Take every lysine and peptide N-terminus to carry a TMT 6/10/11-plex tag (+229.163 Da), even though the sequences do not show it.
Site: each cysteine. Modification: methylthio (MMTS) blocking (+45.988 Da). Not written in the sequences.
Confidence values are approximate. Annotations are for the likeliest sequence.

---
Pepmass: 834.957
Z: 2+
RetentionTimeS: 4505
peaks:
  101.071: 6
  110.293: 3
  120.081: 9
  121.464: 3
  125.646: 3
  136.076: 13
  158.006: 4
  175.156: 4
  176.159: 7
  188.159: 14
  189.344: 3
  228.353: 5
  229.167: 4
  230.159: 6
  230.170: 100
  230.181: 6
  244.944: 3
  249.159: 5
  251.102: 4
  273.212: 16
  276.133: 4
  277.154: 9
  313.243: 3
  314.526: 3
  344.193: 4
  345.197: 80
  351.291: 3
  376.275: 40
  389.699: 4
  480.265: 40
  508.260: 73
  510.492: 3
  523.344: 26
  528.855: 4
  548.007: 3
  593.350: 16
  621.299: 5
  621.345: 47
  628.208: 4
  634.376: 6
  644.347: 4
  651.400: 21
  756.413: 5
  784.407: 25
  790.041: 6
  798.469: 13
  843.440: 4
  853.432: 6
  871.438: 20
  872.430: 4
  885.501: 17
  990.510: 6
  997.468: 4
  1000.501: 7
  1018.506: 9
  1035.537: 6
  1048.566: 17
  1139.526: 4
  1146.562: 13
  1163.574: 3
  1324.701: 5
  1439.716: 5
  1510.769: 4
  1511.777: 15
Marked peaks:
  376.28 y1
  523.34 y2
  651.40 y3
  798.47 y4
  885.50 y5
  1048.57 y6
  1324.70 y8
  345.20 b1
  508.26 b2
  621.35 b3
  784.41 b4
  871.44 b5
  1018.51 b6
  1146.56 b7
  634.38 y3-NH3
  853.43 b5-H2O
  1000.50 b6-H2O
  480.27 a2
  593.35 a3
  756.41 a4
  843.44 a5
  990.51 a6
  249.16 internal-YI-CO
  251.10 internal-YS
  276.13 internal-FQ
  277.15 internal-YI
  101.07 immonium Q
  120.08 immonium F
  136.08 immonium Y
  230.17 tag ion
Sequence: DYIYSFQFK
Estimated confidence: 0.99
Share of listed intensity explained: 79%
Backbone bonds with an ion: 8 of 8
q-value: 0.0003
Protein match: NAD(P)(+)--arginine ADP-ribosyltransferase (ART3, A0A5F9C2N4)
Residues: 128-136

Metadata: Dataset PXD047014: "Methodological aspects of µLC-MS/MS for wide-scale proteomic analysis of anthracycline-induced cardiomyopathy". organism=Oryctolagus cuniculus. Recorded for this sample: strain: New Zealand White; material: left ventricular myocardium; tmt channels: daunorubicin-treated and saline control, 3 animals each. Proteins were subjected to digestion with trypsin. The spectra come from Q Exactive, and fragmentation was by HCD.